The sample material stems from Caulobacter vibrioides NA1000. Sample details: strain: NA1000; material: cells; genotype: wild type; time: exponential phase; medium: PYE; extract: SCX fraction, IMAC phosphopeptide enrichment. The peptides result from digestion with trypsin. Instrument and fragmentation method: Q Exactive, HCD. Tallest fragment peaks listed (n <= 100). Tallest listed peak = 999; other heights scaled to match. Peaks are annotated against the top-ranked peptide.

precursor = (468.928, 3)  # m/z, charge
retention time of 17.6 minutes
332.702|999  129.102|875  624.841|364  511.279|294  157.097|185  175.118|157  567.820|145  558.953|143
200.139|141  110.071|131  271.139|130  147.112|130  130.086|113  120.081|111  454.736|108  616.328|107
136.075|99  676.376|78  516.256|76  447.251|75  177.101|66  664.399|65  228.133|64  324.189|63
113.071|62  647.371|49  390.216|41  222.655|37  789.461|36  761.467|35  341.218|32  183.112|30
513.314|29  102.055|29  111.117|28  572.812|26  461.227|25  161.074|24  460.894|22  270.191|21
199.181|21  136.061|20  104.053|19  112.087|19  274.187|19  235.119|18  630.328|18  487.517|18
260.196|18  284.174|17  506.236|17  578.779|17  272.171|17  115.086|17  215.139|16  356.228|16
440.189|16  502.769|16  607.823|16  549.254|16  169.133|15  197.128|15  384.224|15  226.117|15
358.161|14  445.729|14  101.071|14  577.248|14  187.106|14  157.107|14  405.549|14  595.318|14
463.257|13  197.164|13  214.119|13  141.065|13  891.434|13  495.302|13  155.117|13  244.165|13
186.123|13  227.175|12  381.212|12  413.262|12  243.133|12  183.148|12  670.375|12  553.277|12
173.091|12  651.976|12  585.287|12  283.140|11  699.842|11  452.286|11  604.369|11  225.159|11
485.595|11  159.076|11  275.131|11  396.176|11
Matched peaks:
- Imm-E, 102.055
- Imm-H, 110.071
- Imm-R-NH3, 112.087
- a2, 129.102
- b2, 157.097
- y1-H2O, 157.107
- y1, 175.118
- internal VN-CO, 186.123
- internal LL-CO, 199.181
- internal NL-CO, 200.139
- internal VN, 214.119
- internal LE-CO, 215.139
- internal LL, 227.175
- internal NL, 228.133
- internal PH, 235.119
- internal LE, 243.133
- b3, 271.139
- y2, 274.187
- y4++, 284.174
- y5-NH3++, 324.189
- y5++, 332.702
- internal NLL, 341.218
- a4, 356.228
- internal LED, 358.161
- y6-H2O++, 381.212
- b4, 384.224
- y6++, 390.216
- y3-NH3, 413.262
- y7-H2O++, 445.729
- y7++, 454.736
- y8-NH3++, 502.769
- y8++, 511.279
- y9++, 567.820
- y10-NH3++, 616.328
- y10++, 624.841
- y5-NH3, 647.371
- y5, 664.399
- y7-NH3, 891.434
Best candidate: GVNLLEDPHRVR - 99%
Molecular formula: C60H101N21O18
Calculated monoisotopic mass: 1403.7633 Da
Intensity explained: 70%
Cleavages seen: 9 of 11
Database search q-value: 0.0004
Source protein: Zn-dependent protease family protein (CCNA_00311, A0A0H3C495)
Species: Caulobacter vibrioides
Observed mass: 1403.762 Da
Order taken from the database: G1-V2, H9-R10